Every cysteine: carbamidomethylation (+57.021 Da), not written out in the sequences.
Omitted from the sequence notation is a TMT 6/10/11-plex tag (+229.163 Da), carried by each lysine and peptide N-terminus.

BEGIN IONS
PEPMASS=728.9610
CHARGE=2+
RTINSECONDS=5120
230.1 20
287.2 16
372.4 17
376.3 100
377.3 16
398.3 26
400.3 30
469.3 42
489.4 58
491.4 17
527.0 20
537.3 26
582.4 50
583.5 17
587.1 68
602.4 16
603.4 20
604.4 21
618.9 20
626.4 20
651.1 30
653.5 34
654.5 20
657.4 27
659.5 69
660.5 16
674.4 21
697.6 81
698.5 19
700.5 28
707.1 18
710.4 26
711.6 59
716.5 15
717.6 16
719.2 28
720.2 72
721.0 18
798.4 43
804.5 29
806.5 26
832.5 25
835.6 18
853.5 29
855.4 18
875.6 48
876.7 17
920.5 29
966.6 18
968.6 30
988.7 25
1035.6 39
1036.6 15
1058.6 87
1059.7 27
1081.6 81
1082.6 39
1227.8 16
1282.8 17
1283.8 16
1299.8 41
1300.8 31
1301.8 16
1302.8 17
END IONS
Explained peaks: 376.3 is y1 +K, 491.4 is y2 +D, 604.4 is y3 +L, 717.6 is y4 +L, 804.5 is y5 +S, 875.6 is y6 +A, 988.7 is y7 +I, 1059.7 is y8 +A, 398.3 is b2 +PA, 469.3 is b3 +A, 582.4 is b4 +I, 653.5 is b5 +A, 853.5 is b7 +SL, 966.6 is b8 +L, 1081.6 is b9 +D, 700.5 is y4-NH3, 835.6 is b7-H2O, 720.2 is parent-H2O^2, 377.3 is y1 isotope, 583.5 is b4 isotope, 876.7 is y6 isotope, 1082.6 is b9 isotope
Sequence: PAAIASLLDK, 0.99
Mods: only the fixed ones; Chemical formula: C61[13C]8H119N13[15N]2O18; Theoretical neutral mass: 1455.9067 Da; Error: +0.5 ppm; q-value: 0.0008; Precursor neutral mass: 1455.907 Da

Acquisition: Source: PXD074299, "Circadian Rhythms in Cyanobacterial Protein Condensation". The sample material stems from Synechococcus elongatus PCC 7942 = FACHB-805. Recorded for this sample: strain: PCC 7942; time: dusk; extract: insoluble pellet fraction. Proteolysis: trypsin. The peptide ions were fragmented by CID; the mass spectrometer was Orbitrap Fusion Lumos. The fragment scans are low resolution (about ±0.5 m/z).